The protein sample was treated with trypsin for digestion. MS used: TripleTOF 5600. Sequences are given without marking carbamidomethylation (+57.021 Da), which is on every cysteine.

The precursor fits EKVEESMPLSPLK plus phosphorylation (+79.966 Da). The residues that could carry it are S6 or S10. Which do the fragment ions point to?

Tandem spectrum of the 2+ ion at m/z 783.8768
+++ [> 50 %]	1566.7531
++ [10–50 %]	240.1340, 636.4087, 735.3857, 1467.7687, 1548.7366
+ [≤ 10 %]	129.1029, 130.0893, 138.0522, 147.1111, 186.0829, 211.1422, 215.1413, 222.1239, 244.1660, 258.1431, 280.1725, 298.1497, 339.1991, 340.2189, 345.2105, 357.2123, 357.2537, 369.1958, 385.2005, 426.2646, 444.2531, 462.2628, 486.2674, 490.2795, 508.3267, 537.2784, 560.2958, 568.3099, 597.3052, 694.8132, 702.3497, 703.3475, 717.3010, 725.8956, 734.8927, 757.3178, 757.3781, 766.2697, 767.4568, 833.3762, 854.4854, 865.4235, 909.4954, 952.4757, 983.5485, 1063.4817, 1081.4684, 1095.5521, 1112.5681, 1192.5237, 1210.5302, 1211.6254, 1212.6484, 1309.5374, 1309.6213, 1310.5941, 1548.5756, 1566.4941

The assignment to S10 agrees with b(7) at 833.3762 and y(7) at 865.4235, while the assignment to S6 does not. The modification resides on S10; written in full, EKVEESMPLS(ph)PLK.

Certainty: almost certain
Annotation:
y(1)-18 129.1029
y(1)-17 130.0893
y(1) 147.1111
b(2)-18 240.1340
b(2) 258.1431
b(3)-18 339.1991
y(3)-17 340.2189
b(3) 357.2123
y(3) 357.2537
y(4)-98 426.2646
b(4) 486.2674
y(6)-98 636.4087
prec-98^2 734.8927
y(7)-98 767.4568
b(7) 833.3762
y(8)-98 854.4854
y(7) 865.4235
y(8) 952.4757
y(9)-98 983.5485
y(9)-18 1063.4817
y(10)-98 1112.5681
y(10)-18 1192.5237
b(10) 1210.5302
y(11)-98 1211.6254
y(11) 1309.6213
prec 1566.7531